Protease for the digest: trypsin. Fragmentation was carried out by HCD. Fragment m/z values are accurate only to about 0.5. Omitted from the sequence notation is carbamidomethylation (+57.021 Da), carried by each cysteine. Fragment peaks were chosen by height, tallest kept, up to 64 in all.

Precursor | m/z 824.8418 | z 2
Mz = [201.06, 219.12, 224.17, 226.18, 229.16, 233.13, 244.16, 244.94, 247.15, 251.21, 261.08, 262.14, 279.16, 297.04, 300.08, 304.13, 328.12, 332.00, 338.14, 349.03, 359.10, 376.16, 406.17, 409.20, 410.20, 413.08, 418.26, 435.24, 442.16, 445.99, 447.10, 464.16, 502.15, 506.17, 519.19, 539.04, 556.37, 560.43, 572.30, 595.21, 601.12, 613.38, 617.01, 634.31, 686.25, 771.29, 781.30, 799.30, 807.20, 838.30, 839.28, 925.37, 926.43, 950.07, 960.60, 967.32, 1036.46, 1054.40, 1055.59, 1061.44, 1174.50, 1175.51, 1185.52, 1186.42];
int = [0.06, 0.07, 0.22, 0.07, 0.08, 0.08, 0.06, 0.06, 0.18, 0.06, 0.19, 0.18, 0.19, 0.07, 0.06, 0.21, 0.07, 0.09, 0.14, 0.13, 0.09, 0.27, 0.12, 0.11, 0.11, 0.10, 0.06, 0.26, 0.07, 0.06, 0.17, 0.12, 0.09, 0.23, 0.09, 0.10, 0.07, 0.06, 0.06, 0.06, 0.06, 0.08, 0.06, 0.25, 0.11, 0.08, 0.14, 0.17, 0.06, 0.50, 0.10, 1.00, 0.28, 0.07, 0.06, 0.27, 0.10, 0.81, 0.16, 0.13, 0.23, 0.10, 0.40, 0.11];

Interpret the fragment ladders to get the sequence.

For precursor m/z 824.8418 and charge 2+: neutral mass 1647.669 Da.

y series from the C-terminal end, starting value H2O + H+ (19.018):
y2 304.13: +285.11 = a gap consistent with E + R, or V + W
y3 435.24: +131.11 = M
y4 506.17: +70.93 = A
y5 634.31: +128.14 = K/Q
y6 781.30: +146.99 = F
y7 838.30: +57.00 = G
y8 925.37: +87.07 = S
y9 1054.40: +129.03 = E
y10 1185.52: +131.12 = M
MH+ minus the last y ion: 463.16 = an unassigned stretch

b series (read from the N-terminus; start 1.007, a proton):
b? 349.03: +348.02 = an unassigned stretch
b? 464.16: +115.13 = D
b? 595.21: +131.05 = M

The steps fix <348.02>DMESGF(K/Q)AM<285.11>, where a mass stands for residues that they leave open.

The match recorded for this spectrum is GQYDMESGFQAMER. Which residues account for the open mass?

GQY weighs 348.143, for the gap of 348.02.
ER weighs 285.144, for the gap of 285.11.
Peptide mass: 1647.666 Da (calculated).

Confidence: almost certain, 99%
Peaks accounted for:
- 304.13: y2
- 332.00: b3-NH3
- 349.03: b3
- 418.26: y3-NH3
- 435.24: y3
- 445.99: b4-H2O
- 447.10: b4-NH3
- 464.16: b4
- 506.17: y4
- 595.21: b5
- 634.31: y5
- 781.30: y6
- 838.30: y7
- 839.28: y7 13C
- 925.37: y8
- 926.43: y8 13C
- 1054.40: y9
- 1055.59: y9 13C
- 1185.52: y10
- 1186.42: y10 13C